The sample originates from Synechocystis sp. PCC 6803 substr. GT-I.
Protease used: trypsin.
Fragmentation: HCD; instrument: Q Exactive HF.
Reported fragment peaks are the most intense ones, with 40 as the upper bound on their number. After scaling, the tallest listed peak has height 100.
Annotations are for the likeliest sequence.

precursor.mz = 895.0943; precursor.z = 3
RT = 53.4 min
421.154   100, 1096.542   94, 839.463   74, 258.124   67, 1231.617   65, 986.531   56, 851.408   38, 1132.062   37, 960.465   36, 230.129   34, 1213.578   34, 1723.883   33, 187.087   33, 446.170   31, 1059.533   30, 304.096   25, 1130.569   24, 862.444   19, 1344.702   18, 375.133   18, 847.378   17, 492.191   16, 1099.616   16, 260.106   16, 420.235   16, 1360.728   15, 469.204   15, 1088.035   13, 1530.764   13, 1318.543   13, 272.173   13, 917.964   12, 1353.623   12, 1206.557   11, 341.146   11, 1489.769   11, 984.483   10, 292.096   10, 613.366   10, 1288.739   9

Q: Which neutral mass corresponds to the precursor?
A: It comes to 2682.261 Da, via (m/z − 1.00728) × 3.

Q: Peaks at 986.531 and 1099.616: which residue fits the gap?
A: The two peaks differ by 113.085; this matches leucine or isoleucine (L/I), residue mass 113.084.

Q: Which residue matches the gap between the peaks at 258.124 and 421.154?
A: The spacing comes out at 163.030. That corresponds to methionine (M) with dioxidation, residue mass 163.030.

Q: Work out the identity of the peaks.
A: y2 = 272.173 | y5 = 613.366 | y7 = 839.463 | y7²⁺ = 420.235 | y8 = 986.531 | y9 = 1099.616 | y11 = 1360.728 | y12 = 1489.769 | y14 = 1723.883 | y14²⁺ = 862.444 | y18²⁺ = 1096.542 | y19²⁺ = 1132.062 | y20²⁺ = 1213.578 | b2 = 258.124 | b3 = 421.154 | b4 = 492.191 | b20²⁺ = 1206.557 | y15-NH3²⁺ = 917.964 | y18-NH3²⁺ = 1088.035 | a2 = 230.129 | int. PQD = 341.146 | int. PQDQ = 469.204

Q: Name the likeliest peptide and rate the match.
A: AWM[Dioxidation]APQDQPHENFIFPEEVLPR, 0.90

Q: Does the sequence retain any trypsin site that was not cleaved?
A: Missed cleavages: none.

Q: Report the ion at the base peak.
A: m/z 421.154: b3, the first 3 residues (AWM), charge 1+.

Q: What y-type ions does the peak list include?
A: y2, y5, y7, y8, y9, y11, y12, y14, y18, y19 and y20.